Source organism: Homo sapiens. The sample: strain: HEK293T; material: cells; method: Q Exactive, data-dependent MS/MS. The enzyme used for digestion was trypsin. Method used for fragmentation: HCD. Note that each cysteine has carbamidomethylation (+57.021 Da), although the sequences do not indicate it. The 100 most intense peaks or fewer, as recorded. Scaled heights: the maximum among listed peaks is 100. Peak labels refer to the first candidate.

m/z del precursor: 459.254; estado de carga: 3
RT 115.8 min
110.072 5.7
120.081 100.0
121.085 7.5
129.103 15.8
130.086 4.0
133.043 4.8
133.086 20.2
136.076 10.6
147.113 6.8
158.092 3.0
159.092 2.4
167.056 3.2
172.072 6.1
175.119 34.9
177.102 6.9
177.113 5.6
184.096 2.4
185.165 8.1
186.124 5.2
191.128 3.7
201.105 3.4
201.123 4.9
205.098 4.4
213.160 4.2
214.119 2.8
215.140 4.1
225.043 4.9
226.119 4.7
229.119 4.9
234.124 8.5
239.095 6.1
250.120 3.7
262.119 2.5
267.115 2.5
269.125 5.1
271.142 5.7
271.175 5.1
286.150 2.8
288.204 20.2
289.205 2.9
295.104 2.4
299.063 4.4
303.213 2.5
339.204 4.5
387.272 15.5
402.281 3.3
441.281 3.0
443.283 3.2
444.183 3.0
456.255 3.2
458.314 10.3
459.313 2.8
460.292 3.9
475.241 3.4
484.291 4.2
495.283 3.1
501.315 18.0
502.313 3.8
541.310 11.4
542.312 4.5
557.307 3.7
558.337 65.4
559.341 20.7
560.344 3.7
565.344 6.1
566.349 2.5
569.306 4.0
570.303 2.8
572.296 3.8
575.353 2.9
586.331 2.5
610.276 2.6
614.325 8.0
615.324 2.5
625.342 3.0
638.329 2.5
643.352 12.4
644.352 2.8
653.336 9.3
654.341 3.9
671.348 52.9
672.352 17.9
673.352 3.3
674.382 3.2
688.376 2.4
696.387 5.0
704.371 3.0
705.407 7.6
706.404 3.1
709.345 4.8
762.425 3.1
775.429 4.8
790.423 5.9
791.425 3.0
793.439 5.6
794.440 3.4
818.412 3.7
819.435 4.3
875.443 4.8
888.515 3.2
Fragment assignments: y1 (175.119); y2 (288.204); y3 (387.272); y4 (501.315); y5 (558.337); y6 (705.407); y7 (762.425); y8 (819.435); b2 (286.150); b4 (456.255); b5 (557.307); b6 (614.325); b7 (671.348); b8 (818.412); b9 (875.443); y1-17 (158.092); y2-17 (271.175); y4-17 (484.291); y5-17 (541.310); y6-17 (688.376); b2-17 (269.125); b7-18 (653.336); a6 (586.331); a7 (643.352); a8 (790.423); internal-GN (172.072); internal-GF-28 (177.102); internal-VI-28 (185.165); internal-NV-28 (186.124); internal-GF (205.098); internal-VI (213.160); internal-NV (214.119); internal-GGF (262.119); internal-GNV (271.142); immonium F (120.081); immonium F M+1 (121.085); y2 M+1 (289.205); y5-17 M+1 (542.312); y5 M+1 (559.341); y5 M+2 (560.344); b6 M+1 (615.324); a7 M+1 (644.352); b7-18 M+1 (654.341); b7 M+1 (672.352); b7 M+2 (673.352); y6 M+1 (706.404); a8 M+1 (791.425)
Top hit: ERLGTGGFGNVIR (0.99)
Mods: none
Elemental formula: C59H98N20O18
Explained intensity: 68%
From protein: Inhibitor of nuclear factor kappa-B kinase subunit beta (IKBKB, O14920)
Residues: 19-31
Protein's organism: Homo sapiens
Precursor neutral mass: 1374.740 Da